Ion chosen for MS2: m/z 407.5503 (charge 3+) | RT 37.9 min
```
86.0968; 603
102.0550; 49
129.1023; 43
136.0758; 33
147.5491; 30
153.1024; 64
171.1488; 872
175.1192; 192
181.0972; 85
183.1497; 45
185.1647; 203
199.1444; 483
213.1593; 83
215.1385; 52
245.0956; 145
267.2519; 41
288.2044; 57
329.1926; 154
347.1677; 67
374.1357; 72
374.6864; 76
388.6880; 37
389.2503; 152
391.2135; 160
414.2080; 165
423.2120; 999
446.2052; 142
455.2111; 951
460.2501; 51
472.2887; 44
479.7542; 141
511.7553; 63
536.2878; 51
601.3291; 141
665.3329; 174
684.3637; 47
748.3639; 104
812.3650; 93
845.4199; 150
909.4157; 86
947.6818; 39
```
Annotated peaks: y1 +R (175.1192), y2 +I (288.2044), y3 +T (389.2503), y4 +M(ox) (536.2878), y5 +E (665.3329), y6 +M(ox) (812.3650), y7 +P (909.4157), y7++ (455.2111), y8++ +L (511.7553), b2 +VV (199.1444), y4-CH4SO (472.2887), y5-CH4SO (601.3291), y6-CH4SO (748.3639), y7-CH4SO (845.4199), y7-CH4SO++ (423.2120), y7-H2O++ (446.2052), y8-CH4SO++ (479.7542), a2 (171.1488), int. VL-CO (185.1647), int. VL (213.1593), int. TI (215.1385), int. PM(ox) (245.0956), int. PM(ox)E (374.1357), imm. L/I (86.0968), imm. E (102.0550)
Call: VVLPM(ox)EM(ox)TIR, firm
Monoisotopic mass: 1219.6305 Da
Error: -1.1 ppm
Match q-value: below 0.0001

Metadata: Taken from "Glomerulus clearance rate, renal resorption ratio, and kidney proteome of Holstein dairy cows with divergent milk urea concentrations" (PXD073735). The material is from Bos taurus. Sample conditions: strain: German Holstein; material: kidney cortex and medulla; medium: total mixed ration, 15% crude protein. Digestion of the proteins employed trypsin. Instrument for these spectra: Q Exactive HF.